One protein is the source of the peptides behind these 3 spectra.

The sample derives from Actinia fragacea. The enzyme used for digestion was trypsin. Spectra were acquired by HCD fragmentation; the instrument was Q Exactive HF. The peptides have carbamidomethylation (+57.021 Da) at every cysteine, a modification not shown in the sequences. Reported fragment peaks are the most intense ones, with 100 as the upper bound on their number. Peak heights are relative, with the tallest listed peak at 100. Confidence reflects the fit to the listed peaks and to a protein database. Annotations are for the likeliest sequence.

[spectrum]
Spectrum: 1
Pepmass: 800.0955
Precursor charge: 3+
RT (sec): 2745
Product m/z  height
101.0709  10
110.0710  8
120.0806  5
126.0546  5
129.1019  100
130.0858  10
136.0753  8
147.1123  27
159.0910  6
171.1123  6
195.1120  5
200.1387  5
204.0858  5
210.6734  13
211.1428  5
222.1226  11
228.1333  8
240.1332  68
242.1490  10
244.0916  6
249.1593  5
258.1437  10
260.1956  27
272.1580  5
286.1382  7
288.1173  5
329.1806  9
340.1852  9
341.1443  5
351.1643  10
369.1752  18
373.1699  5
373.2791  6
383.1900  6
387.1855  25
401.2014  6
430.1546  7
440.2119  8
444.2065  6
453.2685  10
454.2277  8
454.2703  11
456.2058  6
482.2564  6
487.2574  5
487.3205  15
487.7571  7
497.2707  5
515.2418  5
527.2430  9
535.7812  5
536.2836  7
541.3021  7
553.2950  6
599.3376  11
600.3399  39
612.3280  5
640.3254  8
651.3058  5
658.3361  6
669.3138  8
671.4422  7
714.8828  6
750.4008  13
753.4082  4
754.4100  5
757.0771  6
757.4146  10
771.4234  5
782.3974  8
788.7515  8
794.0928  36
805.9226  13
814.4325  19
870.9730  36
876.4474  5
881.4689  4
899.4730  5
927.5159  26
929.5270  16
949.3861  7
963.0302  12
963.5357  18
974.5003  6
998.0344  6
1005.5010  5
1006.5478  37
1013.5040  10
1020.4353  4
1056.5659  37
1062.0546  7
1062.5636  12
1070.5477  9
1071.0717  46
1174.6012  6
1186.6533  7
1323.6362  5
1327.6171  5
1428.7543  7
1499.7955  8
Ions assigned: y1 147.1123, y2 260.1956, y3 373.2791, y4 487.3205, y6 671.4422, y8 929.5270, y10 1186.6533, y12 1428.7543, y12++ 714.8828, y13 1499.7955, y13++ 750.4008, y14++ 814.4325, y15++ 870.9730, y16++ 927.5159, y17++ 963.0302, y18++ 1006.5478, y19++ 1071.0717, y20+++ 757.0771, b2 258.1437, b3 387.1855, b6 658.3361, b7 771.4234, b8 899.4730, b18++ 1013.5040, y1-H2O 129.1019, y1-NH3 130.0858, y14-NH3++ 805.9226, y18-NH3++ 998.0344, y19-H2O++ 1062.0546, y19-NH3++ 1062.5636, b2-H2O 240.1332, b3-H2O 369.1752, b4-H2O 456.2058, b5-H2O 527.2430, b6-H2O 640.3254, b7-H2O 753.4082, b8-H2O 881.4689, b12-H2O 1323.6362, p-H2O+++ 794.0928, IN-CO internal 200.1387, IN internal 228.1333, LQ internal 242.1490, SAL internal 272.1580, ESA internal 288.1173, ESAL internal 401.2014, QEKE internal 515.2418, Imm-Q 101.0709, y20+++ 13C 757.4146, y17++ 13C 963.5357
What it could be:
  EKESALLQANQEKEEAINILK | 99%

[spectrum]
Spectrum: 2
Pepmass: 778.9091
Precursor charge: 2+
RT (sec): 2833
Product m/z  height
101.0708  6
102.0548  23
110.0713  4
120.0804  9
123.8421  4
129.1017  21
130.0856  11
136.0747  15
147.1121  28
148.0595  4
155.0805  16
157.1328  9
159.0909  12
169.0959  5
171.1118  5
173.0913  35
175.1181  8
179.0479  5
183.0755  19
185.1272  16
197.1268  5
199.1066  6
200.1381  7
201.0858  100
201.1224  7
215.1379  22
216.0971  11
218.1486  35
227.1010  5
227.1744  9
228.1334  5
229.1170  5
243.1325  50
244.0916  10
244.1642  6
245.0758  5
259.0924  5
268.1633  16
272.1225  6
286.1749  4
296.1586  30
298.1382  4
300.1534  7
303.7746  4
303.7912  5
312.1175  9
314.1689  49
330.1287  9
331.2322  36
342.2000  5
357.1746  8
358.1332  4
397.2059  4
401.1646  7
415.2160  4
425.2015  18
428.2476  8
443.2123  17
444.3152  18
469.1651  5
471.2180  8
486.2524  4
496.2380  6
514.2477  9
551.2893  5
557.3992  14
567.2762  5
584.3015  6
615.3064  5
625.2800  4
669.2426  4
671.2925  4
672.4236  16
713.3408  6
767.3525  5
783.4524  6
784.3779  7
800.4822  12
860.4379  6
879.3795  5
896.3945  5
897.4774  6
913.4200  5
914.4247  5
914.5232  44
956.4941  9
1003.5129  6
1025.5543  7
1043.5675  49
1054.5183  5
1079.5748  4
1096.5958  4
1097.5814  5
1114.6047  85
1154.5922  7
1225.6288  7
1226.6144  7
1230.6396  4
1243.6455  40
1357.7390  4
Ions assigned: y1 147.1121, y2 218.1486, y3 331.2322, y4 444.3152, y5 557.3992, y6 672.4236, y7 800.4822, y8 914.5232, y9 1043.5675, y10 1114.6047, y11 1243.6455, b2 201.0858, b3 314.1689, b4 443.2123, b5 514.2477, y1-H2O 129.1017, y1-NH3 130.0856, y2-H2O 200.1381, y2-NH3 201.1224, y7-NH3 783.4524, y9-H2O 1025.5543, y10-H2O 1096.5958, y10-NH3 1097.5814, y11-H2O 1225.6288, y11-NH3 1226.6144, b2-H2O 183.0755, b3-H2O 296.1586, b4-H2O 425.2015, b5-H2O 496.2380, b6-H2O 625.2800, a1 102.0548, a2 173.0913, a3 286.1749, a4 415.2160, a5 486.2524, AL-CO internal 157.1328, AL internal 185.1272, LE-CO internal 215.1379, EN-CO internal 216.0971, LL internal 227.1744, DL internal 229.1170, LE internal 243.1325, EN internal 244.0916, EAE-H2O internal 312.1175, EAE internal 330.1287, DLL internal 342.2000, QDL internal 357.1746, NQD internal 358.1332, NQDL internal 471.2180, Imm-Q 101.0708
What it could be:
  EALEAENQDLLLAK | 99%

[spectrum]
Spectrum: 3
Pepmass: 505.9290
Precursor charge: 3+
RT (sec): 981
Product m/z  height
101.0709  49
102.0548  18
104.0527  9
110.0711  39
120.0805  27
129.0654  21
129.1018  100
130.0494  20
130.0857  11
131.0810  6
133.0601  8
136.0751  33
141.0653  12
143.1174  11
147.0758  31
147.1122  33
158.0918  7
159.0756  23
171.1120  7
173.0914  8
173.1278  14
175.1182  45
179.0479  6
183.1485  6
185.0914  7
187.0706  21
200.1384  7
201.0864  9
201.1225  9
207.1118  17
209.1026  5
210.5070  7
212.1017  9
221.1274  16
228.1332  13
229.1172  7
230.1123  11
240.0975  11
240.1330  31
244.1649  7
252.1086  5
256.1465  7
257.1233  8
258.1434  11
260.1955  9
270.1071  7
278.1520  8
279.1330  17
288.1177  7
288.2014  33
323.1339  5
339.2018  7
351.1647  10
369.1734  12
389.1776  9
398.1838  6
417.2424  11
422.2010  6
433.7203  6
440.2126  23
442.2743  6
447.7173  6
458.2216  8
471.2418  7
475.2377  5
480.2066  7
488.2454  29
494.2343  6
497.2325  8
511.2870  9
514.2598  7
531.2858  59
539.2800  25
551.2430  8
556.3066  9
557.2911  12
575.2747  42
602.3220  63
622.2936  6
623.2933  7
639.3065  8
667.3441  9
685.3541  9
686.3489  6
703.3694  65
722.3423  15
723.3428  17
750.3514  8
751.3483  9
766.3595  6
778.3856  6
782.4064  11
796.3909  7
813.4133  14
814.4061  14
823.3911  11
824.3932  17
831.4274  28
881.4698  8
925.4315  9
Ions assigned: y1 175.1182, y2 288.2014, y3 417.2424, y4 531.2858, y5 602.3220, y6 703.3694, y7 831.4274, b2 258.1434, b4 458.2216, b5 557.2911, b6 685.3541, b7 813.4133, y1-NH3 158.0918, y4-NH3 514.2598, y6-NH3 686.3489, y7-NH3 814.4061, y8-H2O++ 471.2418, b2-H2O 240.1330, b3-H2O 369.1734, b3-H2O++ 185.0914, b4-H2O 440.2126, b5-H2O 539.2800, b6-H2O 667.3441, a1 102.0548, Imm-Q 101.0709
What it could be:
  EKEAVQQTANELR | 99%

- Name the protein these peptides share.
  Rootletin-like isoform X1 (LOC116290534, A0A6P8HCS5, Actinia tenebrosa).